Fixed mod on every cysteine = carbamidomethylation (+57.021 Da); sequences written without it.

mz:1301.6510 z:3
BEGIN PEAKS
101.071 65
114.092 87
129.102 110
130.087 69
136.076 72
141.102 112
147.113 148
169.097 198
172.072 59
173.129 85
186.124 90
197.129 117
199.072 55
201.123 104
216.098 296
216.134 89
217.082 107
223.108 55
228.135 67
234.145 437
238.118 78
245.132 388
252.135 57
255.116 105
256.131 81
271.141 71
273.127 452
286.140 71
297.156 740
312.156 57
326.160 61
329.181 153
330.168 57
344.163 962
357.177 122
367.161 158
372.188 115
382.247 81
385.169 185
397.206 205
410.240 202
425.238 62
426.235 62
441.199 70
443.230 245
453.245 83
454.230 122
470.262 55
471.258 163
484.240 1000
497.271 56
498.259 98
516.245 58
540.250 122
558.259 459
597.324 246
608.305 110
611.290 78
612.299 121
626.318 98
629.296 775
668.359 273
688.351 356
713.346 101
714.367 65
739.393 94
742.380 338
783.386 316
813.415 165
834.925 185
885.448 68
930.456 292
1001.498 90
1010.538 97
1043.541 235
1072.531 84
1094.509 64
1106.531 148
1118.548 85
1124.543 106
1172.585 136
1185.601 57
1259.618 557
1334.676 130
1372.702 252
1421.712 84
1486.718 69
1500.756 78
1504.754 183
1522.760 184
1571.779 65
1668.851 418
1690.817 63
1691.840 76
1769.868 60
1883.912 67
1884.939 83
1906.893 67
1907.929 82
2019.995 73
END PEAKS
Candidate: [Acetyl]-VMAVDALASSHPLSTPASEINTPAQISELFDAISYSK, probability 0.85
PTMs: acetylation on the N-terminus
Formula: C172H272N42O59S
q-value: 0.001
From protein: Aminopeptidase N (ANPEP, P15144)
Protein positions: 443-479
Measured neutral mass: 3901.931 Da
Order taken from the database: V1-M2, S9-H11, P16-E19
Matched peaks:
m/z 101.071: immonium Q
m/z 114.092: a1
m/z 129.102: y1-H2O
m/z 130.087: y1-NH3
m/z 136.076: immonium Y
m/z 141.102: internal-PA-CO
m/z 147.113: y1
m/z 169.097: internal-PA
m/z 173.129: internal-LS-CO
m/z 199.072: internal-SE-H2O
m/z 201.123: internal-LS
m/z 216.098: internal-NT
m/z 216.134: y2-H2O
m/z 217.082: internal-SE
m/z 228.135: internal-IN
m/z 234.145: y2
m/z 238.118: internal-PAS-H2O
m/z 245.132: a2
m/z 255.116: b2-H2O
m/z 256.131: internal-PAS
m/z 273.127: b2
m/z 286.140: internal-AVD
m/z 297.156: internal-PAQ
m/z 312.156: internal-SEI-H2O
m/z 329.181: internal-INT
m/z 330.168: internal-SEI
m/z 344.163: b3
m/z 357.177: internal-EIN
m/z 385.169: internal-PASE
m/z 397.206: y3
m/z 410.240: internal-PAQI
m/z 426.235: internal-INTP
m/z 443.230: b4
m/z 484.240: y4
m/z 497.271: internal-PAQIS
m/z 498.259: internal-PASEI
m/z 540.250: b5-H2O
m/z 558.259: b5
m/z 597.324: y5
m/z 611.290: b12 2+
m/z 612.299: internal-PASEIN
m/z 626.318: internal-PAQISE
m/z 629.296: b6
m/z 668.359: y6
m/z 742.380: b7
m/z 783.386: y7
m/z 813.415: b8
m/z 834.925: y15 2+
m/z 885.448: y16 2+
m/z 930.456: y8
m/z 1001.498: b20-H2O 2+
m/z 1043.541: y9
m/z 1106.531: b11-H2O
m/z 1124.543: b11
m/z 1172.585: y10
m/z 1259.618: y11
m/z 1334.676: b13
m/z 1372.702: y12
m/z 1421.712: b14
m/z 1500.756: y13
m/z 1504.754: b15-H2O
m/z 1522.760: b15
m/z 1571.779: y14
m/z 1668.851: y15
m/z 1769.868: y16
m/z 1883.912: y17
m/z 1906.893: b19
m/z 2019.995: b20

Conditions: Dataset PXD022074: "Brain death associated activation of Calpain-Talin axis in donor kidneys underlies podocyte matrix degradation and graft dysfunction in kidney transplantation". Source organism: Homo sapiens. Recorded for this sample: run type: fraction series; material: kidney cortex biopsy, pooled; fraction: gel slice 06. Digestion was done with trypsin. The mass spectrometer used for acquisition was Q Exactive HF.